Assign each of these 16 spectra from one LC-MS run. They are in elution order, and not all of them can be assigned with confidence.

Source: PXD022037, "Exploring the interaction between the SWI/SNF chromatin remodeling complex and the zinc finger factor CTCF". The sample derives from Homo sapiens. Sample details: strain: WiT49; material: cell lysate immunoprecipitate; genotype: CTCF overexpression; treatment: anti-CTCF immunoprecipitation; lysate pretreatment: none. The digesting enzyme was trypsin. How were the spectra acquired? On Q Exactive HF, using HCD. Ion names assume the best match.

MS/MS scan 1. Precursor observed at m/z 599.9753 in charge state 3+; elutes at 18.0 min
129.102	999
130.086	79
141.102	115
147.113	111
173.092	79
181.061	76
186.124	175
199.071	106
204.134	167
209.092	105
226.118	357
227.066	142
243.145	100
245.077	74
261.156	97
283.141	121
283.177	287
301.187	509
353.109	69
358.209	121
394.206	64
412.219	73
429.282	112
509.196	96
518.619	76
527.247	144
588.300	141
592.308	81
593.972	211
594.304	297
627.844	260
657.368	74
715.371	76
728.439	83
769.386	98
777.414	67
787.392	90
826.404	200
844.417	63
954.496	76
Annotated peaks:
- 147.11: y1
- 204.13: y2
- 301.19: y3
- 429.28: y4
- 715.37: y7
- 844.42: y8
- 592.31: y11^2+
- 518.62: y14^3+
- 245.08: b2
- 769.39: b7
- 954.50: b8
- 826.40: b15^2+
- 129.10: y1-18
- 130.09: y1-17
- 186.12: y2-18
- 283.18: y3-18
- 227.07: b2-18
- 593.97: prec-18^3+
- 594.30: prec-17^3+
Peptide: EDNKKPGK[Carbamidomethyl]EDGNKPGK
Conf.: 60%
Alternative assignments: EDNK[Carbamidomethyl]KPGKEDGNKPGK [10%]
Same sequence; the site is what is uncertain.
Observed mass: 1796.904 Da

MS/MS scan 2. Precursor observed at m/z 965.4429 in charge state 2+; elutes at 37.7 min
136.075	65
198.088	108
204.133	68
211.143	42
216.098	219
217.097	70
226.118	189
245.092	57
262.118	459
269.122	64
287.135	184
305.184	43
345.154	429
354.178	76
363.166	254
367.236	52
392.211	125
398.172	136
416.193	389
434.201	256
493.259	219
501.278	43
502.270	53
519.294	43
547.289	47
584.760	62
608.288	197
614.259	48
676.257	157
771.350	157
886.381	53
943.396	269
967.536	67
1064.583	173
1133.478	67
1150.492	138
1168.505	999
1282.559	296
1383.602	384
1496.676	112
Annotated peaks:
- 204.13: y2
- 305.18: y3
- 392.21: y4
- 493.26: y5
- 608.29: y6
- 771.35: y7
- 886.38: y8
- 943.40: y9
- 1168.51: y11
- 584.76: y11^2+
- 262.12: b2
- 1150.49: y11-18
- 245.09: b2-17
- 226.12: int(PQ)
- 676.26: int(PQGDYD)
- 136.08: immonium Y
Peptide: FNAVLTN[Deamidated]PQGDYDTSTGK via the M+1 peak
Conf.: 90%
Modified residues: deamidation on N7; Theoretical neutral mass: 1927.8800 Da; Source protein: Complement C1q subcomponent subunit C (C1QC, P02747); Position in protein: 140-157; Observed mass: 1928.871 Da (M+1 peak)

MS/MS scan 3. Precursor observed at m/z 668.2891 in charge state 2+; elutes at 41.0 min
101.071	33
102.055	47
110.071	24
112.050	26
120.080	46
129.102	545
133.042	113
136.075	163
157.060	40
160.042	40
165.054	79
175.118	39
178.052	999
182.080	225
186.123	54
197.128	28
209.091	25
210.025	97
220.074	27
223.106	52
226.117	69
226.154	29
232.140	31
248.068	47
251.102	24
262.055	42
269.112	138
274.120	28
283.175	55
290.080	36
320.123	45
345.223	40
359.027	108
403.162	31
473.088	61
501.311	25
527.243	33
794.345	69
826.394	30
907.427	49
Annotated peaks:
- 182.08: y1
- 269.11: y2
- 794.35: b6
- 907.43: b7
- 251.10: y2-18
- 101.07: immonium Q
- 102.06: immonium E
- 120.08: immonium F
- 133.04: immonium C(cam)
- 136.08: immonium Y
Peptide: KTFQC[Carbamidomethyl]ELC[Carbamidomethyl]SY
Conf.: 85%
Modified residues: carbamidomethylation on C5 and carbamidomethylation on C8; Theoretical neutral mass: 1334.5635 Da; Source protein: Transcriptional repressor CTCF (CTCF, P49711); Position in protein: 264-273; Observed mass: 1334.564 Da

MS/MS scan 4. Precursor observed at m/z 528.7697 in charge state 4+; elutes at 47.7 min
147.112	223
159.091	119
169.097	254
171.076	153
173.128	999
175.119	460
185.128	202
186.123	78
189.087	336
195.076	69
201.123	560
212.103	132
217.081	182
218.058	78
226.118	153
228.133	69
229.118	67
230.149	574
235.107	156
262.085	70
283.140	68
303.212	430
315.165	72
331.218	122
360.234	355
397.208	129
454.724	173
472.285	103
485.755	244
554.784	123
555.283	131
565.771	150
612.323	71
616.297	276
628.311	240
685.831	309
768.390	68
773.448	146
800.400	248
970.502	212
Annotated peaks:
- 175.12: y1
- 303.21: y2
- 612.32: y4
- 800.40: y6
- 970.50: y8
- 485.76: y8^2+
- 565.77: y9^2+
- 616.30: y10^2+
- 201.12: b2
- 315.17: b3
- 768.39: b8
- 173.13: a2
- 169.10: int(PA)
- 171.08: int(TS-18)
- 185.13: int(AL)
- 189.09: int(TS)
- 212.10: int(NP)
- 218.06: int(C[Carbamidomethyl]G)
- 228.13: int(LN)
- 229.12: int(LD)
- 262.09: int(TC[Carbamidomethyl])
- 283.14: int(NPA)
- 397.21: int(PALD)
Peptide: SLNPALDGLTC[Carbamidomethyl]GLTSH[Carbamidomethyl]DKR
Conf.: 40%
Alternative assignments: SLNPALDGLTC[Carbamidomethyl]GLTSHDK[Carbamidomethyl]R [25%]; SLNPALDGLTC[Carbamidomethyl]GLTSHD[Carbamidomethyl]KR [5%]
Same sequence; the site is what is uncertain.
Observed mass: 2111.050 Da

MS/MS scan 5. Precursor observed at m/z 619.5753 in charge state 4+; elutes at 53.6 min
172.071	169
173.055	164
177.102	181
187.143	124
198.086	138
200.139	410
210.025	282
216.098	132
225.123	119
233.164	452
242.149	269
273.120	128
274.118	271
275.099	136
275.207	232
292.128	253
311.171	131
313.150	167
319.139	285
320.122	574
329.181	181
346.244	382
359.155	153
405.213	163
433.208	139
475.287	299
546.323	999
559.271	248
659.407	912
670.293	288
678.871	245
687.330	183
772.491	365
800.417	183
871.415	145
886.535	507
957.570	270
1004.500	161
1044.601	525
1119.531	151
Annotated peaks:
- 275.21: y2
- 346.24: y3
- 475.29: y4
- 546.32: y5
- 659.41: y6
- 772.49: y7
- 886.54: y8
- 957.57: y9
- 1044.60: y10
- 678.87: y13^2+
- 173.06: b2
- 320.12: b3
- 433.21: b4
- 1004.50: b9
- 1119.53: b10
- 292.13: a3
- 405.21: a4
- 198.09: int(QS-18)
- 200.14: int(AK)
- 216.10: int(QS)
- 242.15: int(IQ)
- 273.12: int(SAN)
- 311.17: int(IQS-18)
- 313.15: int(PSQ)
- 329.18: int(IQS)
- 359.16: int(KDD)
Peptide: N[Deamidated]GFIQSLKDDPSQSANLLAEAKK
Conf.: 99%
Modified residues: deamidation on N1; Theoretical neutral mass: 2474.2653 Da; Source protein: Immunoglobulin G-binding protein A (spa, P38507); Observed mass: 2474.272 Da

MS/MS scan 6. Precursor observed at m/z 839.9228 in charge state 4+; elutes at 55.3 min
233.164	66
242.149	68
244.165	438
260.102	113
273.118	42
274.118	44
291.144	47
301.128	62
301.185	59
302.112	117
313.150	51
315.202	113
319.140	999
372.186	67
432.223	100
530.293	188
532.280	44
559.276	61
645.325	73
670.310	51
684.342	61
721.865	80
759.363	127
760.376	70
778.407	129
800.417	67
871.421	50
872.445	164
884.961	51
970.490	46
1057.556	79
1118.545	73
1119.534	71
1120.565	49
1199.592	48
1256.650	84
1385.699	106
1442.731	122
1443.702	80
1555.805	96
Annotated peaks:
- 244.17: y2
- 315.20: y3
- 530.29: y5
- 645.33: y6
- 759.36: y7
- 872.45: y8
- 1057.56: y9
- 1256.65: y11
- 1385.70: y12
- 1442.73: y13
- 721.87: y13^2+
- 1555.81: y14
- 778.41: y14^2+
- 884.96: y16^2+
- 319.14: b3
- 432.22: b4
- 1118.55: b10
- 684.34: y12-18^2+
- 301.13: b3-18
- 302.11: b3-17
- 291.14: a3
- 242.15: int(IQ)
- 273.12: int(SAN)
- 313.15: int(PSQ)
- 372.19: int(SANV)
Peptide: NGFIQSLKDDPSQSANVLGEAQK[Carbamidomethyl]LNDSQAPK
Conf.: 90%
Modified residues: carbamidomethylation on K23; Theoretical neutral mass: 3355.6644 Da; Source protein: Immunoglobulin G-binding protein A (spa, P38507); Position in protein: 62-92; Observed mass: 3355.662 Da

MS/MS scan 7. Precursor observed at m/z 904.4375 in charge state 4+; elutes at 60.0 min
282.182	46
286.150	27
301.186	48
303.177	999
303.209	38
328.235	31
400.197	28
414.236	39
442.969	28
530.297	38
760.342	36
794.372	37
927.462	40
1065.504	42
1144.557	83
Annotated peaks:
- 303.18: y3
- 286.15: y3-17
Peptide: ELGDVQ[Deamidated]GHGRVVTSRAAPPPVDEEPESSEVDAAGR
Conf.: 40%
Alternative assignments: ELGDVQGHGRVVTSRAAPPPVDEEPESSEVDAAGR via the M+1 peak [5%]
The extra dalton could be deamidation or an isotope peak.
Observed mass: 3613.721 Da

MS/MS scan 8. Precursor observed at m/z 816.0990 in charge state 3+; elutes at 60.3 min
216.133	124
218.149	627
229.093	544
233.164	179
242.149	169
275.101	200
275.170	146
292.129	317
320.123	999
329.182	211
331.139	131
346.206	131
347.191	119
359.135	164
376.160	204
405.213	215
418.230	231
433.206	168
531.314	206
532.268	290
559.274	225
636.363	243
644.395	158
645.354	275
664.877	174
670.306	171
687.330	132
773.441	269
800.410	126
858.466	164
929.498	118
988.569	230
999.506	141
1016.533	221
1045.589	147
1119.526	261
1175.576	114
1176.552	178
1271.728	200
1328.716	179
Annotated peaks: none made
Peptide: unknown
Observed mass: 2445.275 Da

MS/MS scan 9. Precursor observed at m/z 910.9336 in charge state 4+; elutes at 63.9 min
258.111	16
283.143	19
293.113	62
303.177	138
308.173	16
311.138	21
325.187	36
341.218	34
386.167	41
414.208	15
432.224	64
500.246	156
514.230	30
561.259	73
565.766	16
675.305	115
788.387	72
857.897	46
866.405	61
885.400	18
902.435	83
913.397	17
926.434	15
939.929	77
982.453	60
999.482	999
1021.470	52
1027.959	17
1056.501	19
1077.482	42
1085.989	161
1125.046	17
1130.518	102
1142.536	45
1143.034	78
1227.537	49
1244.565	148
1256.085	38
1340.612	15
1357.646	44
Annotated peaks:
- 303.18: y2
- 432.22: y3
- 561.26: y4
- 675.31: y5
- 788.39: y6
- 902.44: y7
- 999.48: y8
- 500.25: y8^2+
- 1130.52: y9
- 565.77: y9^2+
- 1244.57: y10
- 1357.65: y11
- 258.11: b3
- 386.17: b4
- 514.23: b5
- 866.41: b15^2+
- 939.93: b16^2+
- 1021.47: b17^2+
- 1085.99: b18^2+
- 1142.54: b19^2+
- 1256.09: b21^2+
- 414.21: y3-18
- 885.40: y7-17
- 982.45: y8-17
- 1227.54: y10-17
- 1340.61: y11-17
- 857.90: b15-17^2+
- 1077.48: b18-17^2+
- 283.14: int(FY-28)
- 293.11: int(YE)
- 311.14: int(FY)
- 325.19: int(PNL)
- 341.22: int(ILN)
- 1143.03: b19^2+ M+1
Peptide: ADAQQNK[Carbamidomethyl]FNKDQQSAFYEILNMPNLNEEQR
Conf.: 30%
Alternative assignments: ADAQQNKFNK[Carbamidomethyl]DQQSAFYEILNMPNLNEEQR [30%]; ADAQQNKFNKD[Carbamidomethyl]QQSAFYEILNMPNLNEEQR [10%]
Same sequence; the site is what is uncertain.
Observed mass: 3639.705 Da

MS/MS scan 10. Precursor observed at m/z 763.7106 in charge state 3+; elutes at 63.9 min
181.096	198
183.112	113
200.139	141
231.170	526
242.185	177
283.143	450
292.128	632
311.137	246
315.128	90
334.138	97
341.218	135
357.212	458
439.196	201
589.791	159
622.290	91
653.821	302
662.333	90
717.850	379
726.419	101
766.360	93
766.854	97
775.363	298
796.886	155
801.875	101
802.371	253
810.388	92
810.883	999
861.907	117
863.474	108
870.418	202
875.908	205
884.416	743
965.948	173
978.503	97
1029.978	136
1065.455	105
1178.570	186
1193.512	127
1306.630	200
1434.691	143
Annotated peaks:
- 1178.57: y11
- 589.79: y11^2+
- 1306.63: y12
- 653.82: y12^2+
- 1434.69: y13
- 717.85: y13^2+
- 861.91: b18^2+
Peptide: GSTKAQGPQQQPGSEGPSYAK[Carboxymethyl]K
Conf.: 30%
Observed mass: 2288.110 Da

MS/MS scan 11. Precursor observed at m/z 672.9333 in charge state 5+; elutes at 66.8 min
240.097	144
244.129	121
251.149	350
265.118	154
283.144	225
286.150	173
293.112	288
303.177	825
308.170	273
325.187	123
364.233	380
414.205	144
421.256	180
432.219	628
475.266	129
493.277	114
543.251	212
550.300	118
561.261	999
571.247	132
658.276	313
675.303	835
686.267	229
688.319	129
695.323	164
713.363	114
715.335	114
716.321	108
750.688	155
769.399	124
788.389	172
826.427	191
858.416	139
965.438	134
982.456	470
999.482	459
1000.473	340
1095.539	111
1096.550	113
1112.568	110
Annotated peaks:
- 303.18: y2
- 432.22: y3
- 561.26: y4
- 675.30: y5
- 788.39: y6
- 999.48: y8
- 1112.57: y9
- 688.32: b11^2+
- 858.42: b21^3+
- 286.15: y2-17
- 414.21: y3-18
- 543.25: y4-18
- 658.28: y5-17
- 982.46: y8-17
- 1095.54: y9-17
- 251.15: int(LH)
- 265.12: int(YE-28)
- 293.11: int(YE)
- 325.19: int(LPN)
- 364.23: int(ILH)
- 493.28: int(EILH)
- 1096.55: y9-17 M+1
Peptide: ADNK[Carboxymethyl]FNKEQQNAFYEILHLPNLNEEQR
Conf.: 15%
Alternative assignments: ADNKFNK[Carboxymethyl]EQQNAFYEILHLPNLNEEQR [15%]
Same sequence; the site is what is uncertain.
Observed mass: 3359.630 Da

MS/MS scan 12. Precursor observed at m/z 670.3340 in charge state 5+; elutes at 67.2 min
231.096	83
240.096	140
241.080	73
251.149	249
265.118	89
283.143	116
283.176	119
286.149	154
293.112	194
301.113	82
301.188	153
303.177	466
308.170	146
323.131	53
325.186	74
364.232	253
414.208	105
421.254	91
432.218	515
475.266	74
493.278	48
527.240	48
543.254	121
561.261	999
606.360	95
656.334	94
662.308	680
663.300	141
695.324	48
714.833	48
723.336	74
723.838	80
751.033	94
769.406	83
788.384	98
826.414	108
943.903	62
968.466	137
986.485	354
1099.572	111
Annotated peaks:
- 303.18: y2
- 432.22: y3
- 561.26: y4
- 662.31: y5
- 986.49: y8
- 1099.57: y9
- 301.11: b3
- 723.84: b12^2+
- 286.15: y2-17
- 414.21: y3-18
- 543.25: y4-18
- 714.83: b12-18^2+
- 231.10: int(TE)
- 251.15: int(LH)
- 265.12: int(YE-28)
- 293.11: int(YE)
- 325.19: int(LPN)
- 364.23: int(ILH)
- 493.28: int(EILH)
Peptide: ADNK[Carboxymethyl]FNKEQQNAFYEILHLPNLTEEQR
Conf.: 20%
Alternative assignments: ADNKFNK[Carboxymethyl]EQQNAFYEILHLPNLTEEQR [20%]
Same sequence; the site is what is uncertain.
Observed mass: 3346.634 Da

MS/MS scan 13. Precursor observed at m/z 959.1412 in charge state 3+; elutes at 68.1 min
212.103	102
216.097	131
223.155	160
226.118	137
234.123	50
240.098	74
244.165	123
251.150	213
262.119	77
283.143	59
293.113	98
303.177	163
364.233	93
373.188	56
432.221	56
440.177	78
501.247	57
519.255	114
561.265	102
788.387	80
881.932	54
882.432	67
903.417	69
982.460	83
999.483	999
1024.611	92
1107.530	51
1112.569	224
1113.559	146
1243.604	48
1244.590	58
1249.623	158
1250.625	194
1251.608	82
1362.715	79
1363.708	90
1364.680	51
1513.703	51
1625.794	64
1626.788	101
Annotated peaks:
- 303.18: y2
- 432.22: y3
- 561.27: y4
- 788.39: y6
- 999.48: y8
- 1112.57: y9
- 1249.62: y10
- 1362.72: y11
- 1243.60: y20^2+
- 1364.68: y22^2+
- 262.12: b2
- 519.26: b4
- 1513.70: b12
- 1626.79: b13
- 882.43: b14^2+
- 982.46: y8-17
- 373.19: b3-17
- 501.25: b4-18
- 234.12: a2
- 212.10: int(PN)
- 223.16: int(LH-28)
- 251.15: int(LH)
- 293.11: int(YE)
- 364.23: int(ILH)
- 1250.63: y10 M+1
- 1363.71: y11 M+1
Peptide: FNKEQQN[Deamidated]AFYEILHLPNLNEEQR
Conf.: 35%
Alternative assignments: FNKEQQ[Deamidated]NAFYEILHLPNLNEEQR [15%]; FNKEQ[Deamidated]QNAFYEILHLPNLNEEQR [10%]; FNKEQQNAFYEILHLPNLNEEQR via the M+1 peak [5%]
Observed mass: 2874.402 Da

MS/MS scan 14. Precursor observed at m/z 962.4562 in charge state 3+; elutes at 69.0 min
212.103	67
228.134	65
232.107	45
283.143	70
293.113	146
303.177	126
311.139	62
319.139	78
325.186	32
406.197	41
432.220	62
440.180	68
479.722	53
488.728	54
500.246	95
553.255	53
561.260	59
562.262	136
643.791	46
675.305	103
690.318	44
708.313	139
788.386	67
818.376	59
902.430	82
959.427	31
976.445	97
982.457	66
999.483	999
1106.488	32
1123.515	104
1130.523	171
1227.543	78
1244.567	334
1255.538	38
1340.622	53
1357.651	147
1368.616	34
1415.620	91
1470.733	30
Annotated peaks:
- 303.18: y2
- 432.22: y3
- 561.26: y4
- 675.31: y5
- 788.39: y6
- 902.43: y7
- 999.48: y8
- 500.25: y8^2+
- 1130.52: y9
- 1244.57: y10
- 1357.65: y11
- 1470.73: y12
- 319.14: b2
- 562.26: b4
- 690.32: b5
- 818.38: b6
- 976.45: b8
- 488.73: b8^2+
- 1123.52: b9
- 643.79: b10^2+
- 1415.62: b11
- 708.31: b11^2+
- 982.46: y8-17
- 1227.54: y10-17
- 1340.62: y11-17
- 959.43: b8-17
- 479.72: b8-18^2+
- 1106.49: b9-17
- 553.26: b9-18^2+
- 212.10: int(PN)
- 228.13: int(LN)
- 283.14: int(FY-28)
- 293.11: int(YE)
- 311.14: int(FY)
- 325.19: int(PNL)
- 406.20: int(YEI)
- 440.18: int(FYE)
Peptide: [Carbamidomethyl]-FNKDQQSAFYEILNMPNLNEEQR
Conf.: 70%
Observed mass: 2884.347 Da

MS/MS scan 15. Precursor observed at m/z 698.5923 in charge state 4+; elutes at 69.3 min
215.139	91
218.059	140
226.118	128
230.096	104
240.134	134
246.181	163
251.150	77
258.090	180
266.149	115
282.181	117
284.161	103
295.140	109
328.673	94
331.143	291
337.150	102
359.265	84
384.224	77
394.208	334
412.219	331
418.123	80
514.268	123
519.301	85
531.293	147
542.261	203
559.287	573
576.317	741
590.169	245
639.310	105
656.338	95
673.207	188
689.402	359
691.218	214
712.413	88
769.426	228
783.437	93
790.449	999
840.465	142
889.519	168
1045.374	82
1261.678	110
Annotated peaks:
- 246.18: y2
- 359.27: y3
- 519.30: y4
- 576.32: y5
- 689.40: y6
- 790.45: y7
- 889.52: y8
- 1261.68: y12
- 226.12: b2
- 412.22: b4
- 559.29: b5
- 656.34: b6
- 769.43: b7
- 840.47: b8
- 295.14: b3-18
- 394.21: b4-18
- 384.22: a4
- 531.29: a5
- 215.14: int(TL)
- 218.06: int(C[Carbamidomethyl]G)
- 230.10: int(PC[Carbamidomethyl]-28)
- 258.09: int(PC[Carbamidomethyl])
- 266.15: int(PSV-18)
- 282.18: int(PLA)
- 284.16: int(PSV)
- 331.14: int(LGC[Carbamidomethyl])
- 418.12: int(PC[Carbamidomethyl]C[Carbamidomethyl])
- 590.17: int(PC[Carbamidomethyl]C[Carbamidomethyl]GD)
- 691.22: int(PC[Carbamidomethyl]C[Carbamidomethyl]GDT)
Peptide: [Carbamidomethyl]-APSVFPLAPC[Carbamidomethyl]C[Carbamidomethyl]GDTPSSTVTLGC[Carbamidomethyl]LVK
Conf.: 70%
Observed mass: 2790.340 Da

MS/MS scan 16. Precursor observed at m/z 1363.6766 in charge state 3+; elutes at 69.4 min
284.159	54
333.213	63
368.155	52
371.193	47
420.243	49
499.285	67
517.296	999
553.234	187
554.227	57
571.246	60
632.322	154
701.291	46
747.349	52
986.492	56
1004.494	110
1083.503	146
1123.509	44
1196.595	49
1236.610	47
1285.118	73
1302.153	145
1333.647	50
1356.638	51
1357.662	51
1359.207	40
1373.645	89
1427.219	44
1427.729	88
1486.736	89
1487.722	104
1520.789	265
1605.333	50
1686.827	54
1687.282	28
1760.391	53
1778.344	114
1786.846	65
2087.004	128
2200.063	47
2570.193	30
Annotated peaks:
- 333.21: y3
- 420.24: y4
- 517.30: y5
- 632.32: y6
- 747.35: y7
- 1520.79: y14
- 1196.60: y21^2+
- 1302.15: y23^2+
- 1427.22: y25^2+
- 571.25: b5
- 1123.51: b9
- 1373.65: b11
- 1486.74: b12
- 1285.12: b21^2+
- 1786.85: b30^2+
- 499.29: y5-18
- 368.16: b3-18
- 553.23: b5-18
- 701.29: b6-17
- 1778.34: b30-17^2+
- 1357.66: prec-18^3+
- 284.16: int(PSV)
- 371.19: int(PSVS)
- 1427.73: y25^2+ M+1
Peptide: EQQNAFYEILHLPNLTEEQRN[Deamidated]GFIQSLKDDPSVSK
Conf.: 85%
Modified residues: deamidation on N21; Theoretical neutral mass: 4088.0127 Da; Source protein: Immunoglobulin G-binding protein A (spa, P38507); Position in protein: 277-311; Observed mass: 4088.008 Da